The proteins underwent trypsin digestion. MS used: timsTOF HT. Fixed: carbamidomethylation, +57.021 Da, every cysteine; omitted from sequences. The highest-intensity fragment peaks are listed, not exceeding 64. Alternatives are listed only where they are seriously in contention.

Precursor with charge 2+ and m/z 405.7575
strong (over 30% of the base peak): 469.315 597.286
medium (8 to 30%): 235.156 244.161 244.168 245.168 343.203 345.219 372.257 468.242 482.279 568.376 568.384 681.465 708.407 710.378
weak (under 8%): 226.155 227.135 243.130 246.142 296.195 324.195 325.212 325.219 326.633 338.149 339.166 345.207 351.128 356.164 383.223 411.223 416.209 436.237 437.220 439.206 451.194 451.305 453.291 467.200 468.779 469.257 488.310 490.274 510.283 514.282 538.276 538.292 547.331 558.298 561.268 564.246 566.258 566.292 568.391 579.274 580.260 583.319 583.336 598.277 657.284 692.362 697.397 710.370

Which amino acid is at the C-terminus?
K, lysine.

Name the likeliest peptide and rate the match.
ELVPKPK
Confidence: very strong

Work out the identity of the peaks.
| m/z | ion |
|---|---|
| 244.168 | y2 |
| 372.257 | y3 |
| 469.315 | y4 |
| 235.156 | y4^2 |
| 568.384 | y5 |
| 681.465 | y6 |
| 243.130 | b2 |
| 226.155 | y2-H2O |
| 227.135 | y2-NH3 |
| 451.305 | y4-H2O |
| 324.195 | b3-H2O |
Looks chimeric with: TLEGYTK/2 at m/z 406.21, with y3 411.223, y4 468.242, y5 597.286, y6 710.370